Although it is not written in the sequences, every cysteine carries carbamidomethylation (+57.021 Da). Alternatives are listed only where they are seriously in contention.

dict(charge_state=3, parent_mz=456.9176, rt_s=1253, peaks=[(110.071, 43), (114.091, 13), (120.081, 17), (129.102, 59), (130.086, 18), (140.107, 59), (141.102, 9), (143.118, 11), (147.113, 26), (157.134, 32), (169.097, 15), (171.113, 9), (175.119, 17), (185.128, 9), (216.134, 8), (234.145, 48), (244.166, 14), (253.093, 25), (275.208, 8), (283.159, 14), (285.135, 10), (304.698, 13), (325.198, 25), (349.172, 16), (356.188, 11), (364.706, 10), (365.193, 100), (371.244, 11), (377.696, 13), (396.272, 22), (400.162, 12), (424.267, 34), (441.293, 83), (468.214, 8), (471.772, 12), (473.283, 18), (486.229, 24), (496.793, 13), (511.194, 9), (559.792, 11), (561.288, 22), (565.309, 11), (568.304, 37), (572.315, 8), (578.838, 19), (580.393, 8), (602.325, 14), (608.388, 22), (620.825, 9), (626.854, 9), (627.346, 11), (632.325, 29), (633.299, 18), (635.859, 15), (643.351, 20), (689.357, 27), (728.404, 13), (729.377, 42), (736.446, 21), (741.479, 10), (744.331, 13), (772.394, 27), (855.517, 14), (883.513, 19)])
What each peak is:
* 110.071 = H immonium
* 120.081 = F immonium
* 129.102 = y1-H2O
* 130.086 = y1-NH3
* 147.113 = y1
* 216.134 = y2-H2O
* 234.145 = y2
* 304.698 = b5(2+)
* 325.198 = b3
* 349.172 = y3
* 396.272 = a4
* 400.162 = int. FHD
* 424.267 = b4
* 486.229 = y4
* 559.792 = b9-NH3(2+)
* 568.304 = b9(2+)
* 580.393 = a5
* 608.388 = b5
* 633.299 = y5
* 736.446 = b6
* 744.331 = y6-NH3
* 855.517 = a7
* 883.513 = b7
Assignment: RPAVK[Propionyl]QFHDSK 90%
Chemical formula: C61H97N19O17
Monoisotopic mass: 1367.7310 Da
Share of listed intensity explained: 39%
Backbone bonds with an ion: 8 of 10
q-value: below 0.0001
Species: Homo sapiens

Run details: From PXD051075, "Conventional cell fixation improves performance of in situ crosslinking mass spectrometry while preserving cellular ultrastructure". Organisms in this study: Escherichia coli and Homo sapiens. Sample details: strain: A549; material: cells; treatment: 4% formaldehyde fixation; dose: 1 mM labeling reagent; time: 30 min labeling; medium: Ham's F-12K with 10% FBS. Digested with trypsin. Spectra were acquired by HCD fragmentation; the instrument was Orbitrap Eclipse.